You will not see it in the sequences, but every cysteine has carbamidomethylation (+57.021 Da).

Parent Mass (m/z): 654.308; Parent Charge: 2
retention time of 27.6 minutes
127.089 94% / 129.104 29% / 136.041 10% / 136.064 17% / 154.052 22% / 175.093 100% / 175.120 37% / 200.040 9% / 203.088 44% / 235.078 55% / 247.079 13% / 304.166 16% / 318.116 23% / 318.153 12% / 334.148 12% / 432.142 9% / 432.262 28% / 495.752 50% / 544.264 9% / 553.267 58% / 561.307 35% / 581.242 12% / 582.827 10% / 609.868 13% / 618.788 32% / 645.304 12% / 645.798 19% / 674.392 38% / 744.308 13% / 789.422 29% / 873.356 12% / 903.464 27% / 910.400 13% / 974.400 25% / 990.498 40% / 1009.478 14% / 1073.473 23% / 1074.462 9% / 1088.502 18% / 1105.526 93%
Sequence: AMDSNDIEKER
Estimated probability: 99%
Alternatives: none
Modifications: none
Monoisotopic mass: 1306.5823 Da
Share of listed intensity explained: 64%
Bond coverage: 10 of 10
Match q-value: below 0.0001
Source protein: Large ribosomal subunit assembly factor BipA (typA, A0A2R8A0V0)
Observed mass: 1306.601 Da
Order not shown by the fragments: none
Marked peaks: 175.093 a2, 1105.526 y9, 553.267 y9^2+, 495.752 y8^2+, 203.088 b2, 990.498 y8, 674.392 y5, 175.120 y1, 561.307 y4, 618.788 y10^2+, 789.422 y6, 432.262 y3, 903.464 y7, 318.116 b3, 645.798 prec-17^2+, 1088.502 y9-17, 304.166 y2, 247.079 int MD, 645.304 prec-18^2+, 544.264 y9-18^2+, 432.142 int DSND
Probable co-eluting peptide: SM[+15.9949]VTEYGM[+15.9949]SDR (2+, m/z 654.28): 235.078 b2, 334.148 b3, 581.242 y5, 744.308 y6, 873.356 y7, 974.400 y8, 1073.473 y9

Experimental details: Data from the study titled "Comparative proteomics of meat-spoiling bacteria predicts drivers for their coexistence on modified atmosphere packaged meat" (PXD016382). Sample details: material: bacterial cells; medium: meat simulation medium; time: exponential growth phase. The proteins were cleaved with trypsin. Instrument = Q Exactive HF-X; fragmentation = HCD.